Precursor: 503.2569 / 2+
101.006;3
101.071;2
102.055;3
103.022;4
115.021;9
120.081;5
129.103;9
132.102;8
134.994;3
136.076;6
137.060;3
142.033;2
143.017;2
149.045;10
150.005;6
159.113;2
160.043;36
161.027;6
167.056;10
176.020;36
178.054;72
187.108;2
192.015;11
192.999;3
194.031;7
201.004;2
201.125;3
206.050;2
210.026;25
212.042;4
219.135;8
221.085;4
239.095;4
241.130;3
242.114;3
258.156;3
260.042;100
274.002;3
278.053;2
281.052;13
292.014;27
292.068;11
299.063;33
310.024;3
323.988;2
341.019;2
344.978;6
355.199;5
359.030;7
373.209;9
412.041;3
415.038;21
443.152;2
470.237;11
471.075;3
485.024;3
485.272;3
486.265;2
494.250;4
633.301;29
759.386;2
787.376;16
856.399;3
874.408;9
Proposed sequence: TRPDYPGSL
Confidence: near certain
Also possible: none in contention
PTMs: none | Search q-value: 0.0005 | Residues the ladder does not order: T1-R2, P3-D4, P6-G7
Interpreted peaks: 132.10 y1, 136.08 immonium Y, 201.13 y2-H2O, 219.14 y2, 241.13 b2-NH3, 258.16 b2, 355.20 y4-H2O, 373.21 y4, 470.24 b4, 494.25 p-H2O++, 633.30 b5, 759.39 a7, 787.38 b7, 856.40 b8-H2O, 874.41 b8

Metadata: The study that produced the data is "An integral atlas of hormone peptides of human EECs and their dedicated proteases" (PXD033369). This sample is of Homo sapiens origin. Conditions of this sample: genotype: PCSK2 knockout. Proteolysis: trypsin. Instrument used: Orbitrap Exploris 480.